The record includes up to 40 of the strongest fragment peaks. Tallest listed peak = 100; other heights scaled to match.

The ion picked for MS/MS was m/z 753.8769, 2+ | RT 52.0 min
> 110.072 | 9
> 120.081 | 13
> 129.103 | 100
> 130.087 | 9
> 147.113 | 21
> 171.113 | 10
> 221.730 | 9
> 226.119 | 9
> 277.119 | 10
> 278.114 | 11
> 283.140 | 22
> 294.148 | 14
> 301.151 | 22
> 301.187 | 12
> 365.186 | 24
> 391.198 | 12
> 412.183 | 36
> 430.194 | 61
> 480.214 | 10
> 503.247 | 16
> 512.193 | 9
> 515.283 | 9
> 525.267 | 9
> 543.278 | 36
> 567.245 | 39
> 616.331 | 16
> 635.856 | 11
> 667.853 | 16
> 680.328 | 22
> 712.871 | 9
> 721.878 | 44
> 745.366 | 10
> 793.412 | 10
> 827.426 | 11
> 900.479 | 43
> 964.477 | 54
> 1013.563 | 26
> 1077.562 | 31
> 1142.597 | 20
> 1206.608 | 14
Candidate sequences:
  GDKEIGNIISDAM(ox)K - very high
Modified residues: oxidation on M13; Molecular formula: C62H107N17O24S; Monoisotopic mass: 1505.7396 Da; Error: -0.2 ppm; Bond coverage: 11 of 13; Organism: Homo sapiens; Neutral mass: 1505.739 Da; Stretches of unproven order: G1-D2, G6-N7
Interpreted peaks: 129.103 is y1-H2O; 130.087 is y1-NH3; 147.113 is y1; 171.113 is internal IG; 277.119 is y2-NH3; 283.140 is b3-H2O; 294.148 is y2; 301.151 is b3; 301.187 is y3-CH4SO; 365.186 is y3; 412.183 is b4-H2O; 430.194 is b4; 480.214 is y4; 503.247 is y5-CH4SO; 515.283 is a5; 525.267 is b5-H2O; 543.278 is b5; 567.245 is y5; 616.331 is y6-CH4SO; 635.856 is y12-CH4SO(2+); 667.853 is y12(2+); 680.328 is y6; 721.878 is precursor-CH4SO(2+); 745.366 is precursor-NH3(2+); 793.412 is y7; 827.426 is b8; 900.479 is y9-CH4SO; 964.477 is y9; 1013.563 is y10-CH4SO; 1077.562 is y10; 1206.608 is y11

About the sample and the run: The sample was sourced from Homo sapiens. Sample details: material: bladder tissue; method: LC-MS/MS, Q Exactive HF. Spectra were acquired by HCD fragmentation.